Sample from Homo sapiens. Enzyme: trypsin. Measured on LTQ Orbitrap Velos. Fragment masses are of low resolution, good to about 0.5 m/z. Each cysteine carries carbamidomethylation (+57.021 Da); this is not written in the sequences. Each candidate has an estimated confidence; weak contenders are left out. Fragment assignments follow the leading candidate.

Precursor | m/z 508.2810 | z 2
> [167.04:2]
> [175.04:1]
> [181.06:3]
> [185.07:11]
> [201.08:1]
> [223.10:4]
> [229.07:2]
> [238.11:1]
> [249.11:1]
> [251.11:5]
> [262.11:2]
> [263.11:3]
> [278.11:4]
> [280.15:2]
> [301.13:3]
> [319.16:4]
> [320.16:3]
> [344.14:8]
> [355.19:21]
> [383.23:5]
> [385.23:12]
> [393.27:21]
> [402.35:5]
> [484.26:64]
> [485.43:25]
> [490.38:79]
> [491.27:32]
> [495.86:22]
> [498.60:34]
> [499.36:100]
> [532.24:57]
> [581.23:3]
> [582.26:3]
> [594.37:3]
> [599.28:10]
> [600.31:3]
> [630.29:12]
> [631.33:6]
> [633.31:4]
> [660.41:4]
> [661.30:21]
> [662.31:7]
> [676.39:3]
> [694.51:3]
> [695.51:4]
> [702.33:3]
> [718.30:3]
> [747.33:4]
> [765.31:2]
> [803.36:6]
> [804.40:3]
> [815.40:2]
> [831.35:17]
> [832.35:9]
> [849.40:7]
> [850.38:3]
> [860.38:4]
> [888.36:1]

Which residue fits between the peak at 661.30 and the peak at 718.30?
The match is glycine (G): gap 57.00, residue mass 57.02.

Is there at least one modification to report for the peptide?
Affirmative: a heavy SILAC label on R3 and a heavy SILAC label on R8.

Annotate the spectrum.
ion	m/z
y1+ +R[+10.0083]	185.07
y3+ +GL	355.19
y4+ +E	484.26
y5+ +D	599.28
y6++ +R[+10.0083]	383.23
b2+ +HL	251.11
b4+ +R[+10.0083]D	532.24
b5+ +E	661.30
b6+ +G	718.30
b7+ +L	831.35
y1-H2O+	167.04
y2-H2O+	280.15
y5-H2O+	581.23
y6-H2O+	747.33
y7-H2O+	860.38
a2+	223.10
a5+	633.31
a7+	803.36
prec-H2O++	499.36
y4+ iso1	485.43
y5+ iso1	600.31
b5+ iso1	662.31
b7+ iso1	832.35

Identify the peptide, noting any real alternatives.
#1 HLR[+10.0083]DEGLR[+10.0083]	0.99

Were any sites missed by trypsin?
The peptide contains none.

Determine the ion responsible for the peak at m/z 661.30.
The peak at m/z 661.30 comes from b5+, that is, the first 5 residues (HLRDE), charge 1+.